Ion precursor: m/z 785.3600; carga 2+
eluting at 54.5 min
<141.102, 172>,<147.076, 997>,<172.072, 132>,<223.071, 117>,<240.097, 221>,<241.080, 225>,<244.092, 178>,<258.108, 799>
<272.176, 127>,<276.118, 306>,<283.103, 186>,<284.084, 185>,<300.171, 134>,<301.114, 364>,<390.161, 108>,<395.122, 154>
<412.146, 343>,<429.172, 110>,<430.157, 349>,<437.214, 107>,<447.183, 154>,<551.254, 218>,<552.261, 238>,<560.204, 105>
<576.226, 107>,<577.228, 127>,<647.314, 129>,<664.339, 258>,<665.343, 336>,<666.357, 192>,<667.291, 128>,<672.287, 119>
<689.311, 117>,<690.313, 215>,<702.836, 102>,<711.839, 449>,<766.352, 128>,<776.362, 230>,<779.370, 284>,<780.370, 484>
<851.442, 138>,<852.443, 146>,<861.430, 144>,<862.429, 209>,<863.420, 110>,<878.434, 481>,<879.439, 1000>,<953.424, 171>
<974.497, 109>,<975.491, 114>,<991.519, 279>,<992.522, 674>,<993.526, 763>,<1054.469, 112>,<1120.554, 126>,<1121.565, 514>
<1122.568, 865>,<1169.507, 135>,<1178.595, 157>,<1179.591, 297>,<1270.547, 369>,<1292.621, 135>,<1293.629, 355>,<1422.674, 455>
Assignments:
272.18  a2
300.17  b2
667.29  y5
776.36  parent-H2O 2+
953.42  y8
1054.47  y9
1169.51  y10
1270.55  y11
Best candidate: LWTDTGTQAC[+57.0215]FNR - good, 90%
Modifications: carbamidomethylation on C10 | Calculated mass: 1568.7042 Da | Explained intensity: 8% | Backbone bonds with an ion: 5 of 12 | Protein's organism: Danio rerio | Order not fixed by the main ion series: L1-W2, G6-Q8, A9-R13

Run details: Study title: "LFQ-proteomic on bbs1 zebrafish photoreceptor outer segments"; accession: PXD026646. Sampled organism(s): Danio rerio. Study of the role of Bbs1/BBSome in zebrafish photoreceptor outer segment protein composition. Outer segments were mechanically isolated and sucrose-gradient enriched from adult (5 month) zygotic bbs1 mutants and wild-type sibling controls (4 pooled samples each) and analysed by label-free quantitative proteomics. Conditions of this sample: material: photoreceptor outer segments (retina); genotype: bbs1 knockout; time: adult, 5 months; extract: sucrose gradient enriched outer segments. Protein cleavage by trypsin. Setup: Q Exactive HF, HCD.